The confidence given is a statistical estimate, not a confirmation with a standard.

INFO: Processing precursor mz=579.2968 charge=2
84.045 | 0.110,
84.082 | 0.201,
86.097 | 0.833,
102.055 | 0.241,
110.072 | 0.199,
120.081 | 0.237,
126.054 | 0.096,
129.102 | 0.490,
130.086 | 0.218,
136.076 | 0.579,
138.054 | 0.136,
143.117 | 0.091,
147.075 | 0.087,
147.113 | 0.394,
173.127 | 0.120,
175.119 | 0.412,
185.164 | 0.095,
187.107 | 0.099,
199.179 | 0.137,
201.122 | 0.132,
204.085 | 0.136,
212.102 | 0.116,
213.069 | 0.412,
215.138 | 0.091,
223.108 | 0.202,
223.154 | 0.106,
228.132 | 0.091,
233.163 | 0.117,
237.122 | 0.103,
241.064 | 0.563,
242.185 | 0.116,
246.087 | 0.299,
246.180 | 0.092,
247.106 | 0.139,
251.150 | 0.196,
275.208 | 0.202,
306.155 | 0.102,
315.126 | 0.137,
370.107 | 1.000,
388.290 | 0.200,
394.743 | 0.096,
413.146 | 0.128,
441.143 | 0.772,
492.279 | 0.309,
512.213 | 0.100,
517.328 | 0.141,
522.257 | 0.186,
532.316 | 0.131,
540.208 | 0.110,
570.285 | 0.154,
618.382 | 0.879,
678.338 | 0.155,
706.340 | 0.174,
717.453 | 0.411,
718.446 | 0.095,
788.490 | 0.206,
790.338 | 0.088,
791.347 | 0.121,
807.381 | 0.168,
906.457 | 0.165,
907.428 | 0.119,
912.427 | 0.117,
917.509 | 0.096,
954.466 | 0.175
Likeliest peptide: C[Pyro-carbamidomethyl]PEAVTELKK
Assignment confidence: moderate
Measured neutral mass: 1156.579 Da
Fragment matches: 84.045 = Imm-E-H2O; 84.082 = Imm-K-NH3; 86.097 = Imm-L/I; 102.055 = Imm-E; 129.102 = y(1)-H2O; 130.086 = y(1)-NH3; 147.113 = y(1); 173.127 = int(VT-CO); 201.122 = int(VT); 213.069 = a(2); 241.064 = b(2); 242.185 = int(LK); 275.208 = y(2); 370.107 = b(3); 388.290 = y(3); 394.743 = y(7)++; 413.146 = a(4); 441.143 = b(4); 512.213 = a(5); 517.328 = y(4); 540.208 = b(5); 570.285 = p-H2O++; 618.382 = y(5); 717.453 = y(6); 788.490 = y(7)

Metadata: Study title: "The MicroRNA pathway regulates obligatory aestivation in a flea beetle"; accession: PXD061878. Species: Psylliodes chrysocephalus. Sample conditions: material: whole body, adult females (pool of 4). Proteolysis was carried out with trypsin. Mass spectrometer: Q Exactive. Fragmentation method: HCD.